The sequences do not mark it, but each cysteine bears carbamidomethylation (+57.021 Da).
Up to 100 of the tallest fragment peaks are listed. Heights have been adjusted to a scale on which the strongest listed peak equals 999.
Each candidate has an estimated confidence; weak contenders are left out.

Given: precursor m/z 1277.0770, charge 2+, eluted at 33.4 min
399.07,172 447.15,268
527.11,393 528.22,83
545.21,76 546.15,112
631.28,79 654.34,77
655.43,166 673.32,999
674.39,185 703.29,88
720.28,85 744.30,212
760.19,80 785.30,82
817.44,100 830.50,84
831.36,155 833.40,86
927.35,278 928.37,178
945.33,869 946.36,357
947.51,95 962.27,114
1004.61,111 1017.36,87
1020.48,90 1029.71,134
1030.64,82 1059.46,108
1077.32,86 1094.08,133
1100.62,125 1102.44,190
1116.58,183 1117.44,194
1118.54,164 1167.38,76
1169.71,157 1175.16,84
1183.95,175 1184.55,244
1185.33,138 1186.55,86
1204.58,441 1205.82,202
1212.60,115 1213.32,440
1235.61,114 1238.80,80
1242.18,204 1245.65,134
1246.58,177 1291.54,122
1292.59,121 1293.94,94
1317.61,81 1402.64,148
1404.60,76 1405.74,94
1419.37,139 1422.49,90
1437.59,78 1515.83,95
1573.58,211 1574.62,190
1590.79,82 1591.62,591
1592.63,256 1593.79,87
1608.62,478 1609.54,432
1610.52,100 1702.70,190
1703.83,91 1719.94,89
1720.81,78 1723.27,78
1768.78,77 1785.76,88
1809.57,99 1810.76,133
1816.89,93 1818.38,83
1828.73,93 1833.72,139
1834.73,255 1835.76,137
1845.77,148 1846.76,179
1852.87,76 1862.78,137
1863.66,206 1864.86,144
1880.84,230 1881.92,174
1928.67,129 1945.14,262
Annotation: y4 at 447.15 | y6 +PE at 673.32 | y7 +A at 744.30 | y8 +S at 831.36 | y9 +N at 945.33 | y11 +GD at 1117.44 | y12 +S at 1204.58 | y13 +S at 1291.54 | y16 +GNE at 1591.62 | y18 +NQ at 1833.72 | y21^2 +KNQ at 1102.44 | y22^2 +Y at 1183.95 | b6 at 720.28 | b8 +NQ at 962.27 | b15 at 1608.62 | b17 +NS at 1809.57 | b18 +A at 1880.84 | y9-H2O at 927.35 | y16-H2O at 1573.58 | b6-NH3 at 703.29 | b18-H2O at 1862.78 | b18-NH3 at 1863.66 | a18 at 1852.87 | y6+i at 674.39 | y9+i at 946.36 | y11+i at 1118.54 | y13+i at 1292.59 | y16+i at 1592.63 | b15+i at 1609.54 | b17+i at 1810.76 | b18-NH3+i at 1864.86 | b18+i at 1881.92
Putative peptide: SVYKNQNQGNESSGDNSAPEGDKK (secure)
Modifications: none | Error: +0.8 ppm | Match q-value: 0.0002 | Source protein: Iron-sulfur cluster biogenesis chaperone, mitochondrial (ssc1, P22774) | Position in protein: 651-674 | Protein's organism: Schizosaccharomyces pombe | Neutral mass: 2552.139 Da | Order not fixed by the main ion series: S1-V2, K4-Q6, N7-Q8, G9-E11, G14-D15, P19-E20, G21-K24

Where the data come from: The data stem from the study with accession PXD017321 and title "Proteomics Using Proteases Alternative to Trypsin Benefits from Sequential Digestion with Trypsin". Material from Schizosaccharomyces pombe OY26 was analysed. Sample details: strain: oy26; material: whole cell lysate; extract: in-gel digest with GluC. Cleavage enzyme: Glu-C. These are CID spectra acquired on LTQ Orbitrap Elite. Fragment m/z values are accurate only to about 0.5.